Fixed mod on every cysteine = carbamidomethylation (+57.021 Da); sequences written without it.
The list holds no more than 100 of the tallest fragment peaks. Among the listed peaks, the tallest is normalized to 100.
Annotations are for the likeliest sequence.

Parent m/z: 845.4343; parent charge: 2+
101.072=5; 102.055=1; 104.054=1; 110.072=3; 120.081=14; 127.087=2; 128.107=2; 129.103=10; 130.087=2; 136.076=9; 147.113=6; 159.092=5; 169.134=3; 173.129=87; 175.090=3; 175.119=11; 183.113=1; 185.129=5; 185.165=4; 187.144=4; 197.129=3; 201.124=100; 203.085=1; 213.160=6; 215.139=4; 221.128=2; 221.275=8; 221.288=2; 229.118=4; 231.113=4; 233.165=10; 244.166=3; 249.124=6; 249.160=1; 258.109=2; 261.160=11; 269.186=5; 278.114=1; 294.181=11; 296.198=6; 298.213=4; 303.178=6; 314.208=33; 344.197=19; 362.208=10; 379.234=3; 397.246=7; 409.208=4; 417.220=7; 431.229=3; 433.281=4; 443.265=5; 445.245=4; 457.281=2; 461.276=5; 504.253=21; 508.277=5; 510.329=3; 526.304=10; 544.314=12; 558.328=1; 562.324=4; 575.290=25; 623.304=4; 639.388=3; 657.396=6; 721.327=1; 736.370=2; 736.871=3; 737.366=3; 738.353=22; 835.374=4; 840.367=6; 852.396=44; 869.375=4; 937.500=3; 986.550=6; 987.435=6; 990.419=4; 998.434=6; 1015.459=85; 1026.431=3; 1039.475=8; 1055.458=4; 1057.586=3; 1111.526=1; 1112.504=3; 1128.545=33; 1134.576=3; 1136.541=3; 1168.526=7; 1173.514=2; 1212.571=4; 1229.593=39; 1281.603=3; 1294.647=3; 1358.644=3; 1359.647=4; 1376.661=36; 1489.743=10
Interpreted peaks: {"y1": 175.119, "y2": 303.178, "y3": 417.220, "y4": 504.253, "y5": 575.290, "y6": 738.353, "y7": 852.396, "y8": 1015.459, "y9": 1128.545, "y10": 1229.593, "y11": 1376.661, "y12": 1489.743, "b2": 201.124, "b3": 314.208, "b4": 461.276, "b5": 562.324, "y6-NH3": 721.327, "y7-NH3": 835.374, "y8-NH3": 998.434, "y9-NH3": 1111.526, "y10-NH3": 1212.571, "y11-H2O": 1358.644, "y12-H2O^2": 736.370, "b2-H2O": 183.113, "b3-H2O": 296.198, "b4-H2O": 443.265, "b5-H2O": 544.314, "b6-H2O": 657.396, "a2": 173.129, "a4": 433.281, "int(VI-CO)": 185.165, "int(TL-CO)": 187.144, "int(TL-H2O)": 197.129, "int(VI)": 213.160, "int(TL)": 215.139, "int(FT-CO)": 221.128, "int(FT-H2O)": 231.113, "int(IF-CO)": 233.165, "int(FT)": 249.124, "int(IF)": 261.160, "int(YN)": 278.114, "int(IFT-H2O)": 344.197, "int(IFT)": 362.208, "imm Q": 101.072, "imm F": 120.081, "imm Y": 136.076, "y12-H2O^2 M+1": 736.871, "y12-H2O^2 M+2": 737.366, "y11-H2O M+1": 1359.647}
Match: TVIFTLYNYASNQR
Conf.: 0.99
Modifications: none | Formula: C77H116N20O23 | Calculated monoisotopic mass: 1688.8522 Da | Bonds covered: 12 of 13 | Protein: Ras GTPase-activating-like protein IQGAP2 (IQGAP2, Q13576) | Residues: 917-930 | Order not shown by the fragments: T1-V2
Probably co-isolated: TVLSANADHM[Oxidation]AQIEGLMDDVDFK [z=3] - y1 147.113, y2 294.181, y3 409.208, y4 508.277, y5 623.304, y7 869.375, y9 1039.475, y10 1168.526, y11 1281.603

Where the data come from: The biological source of the sample is Homo sapiens. Sample conditions: material: kidney tissue; method: LC-MS/MS, Q Exactive HF. Fragmentation method: HCD.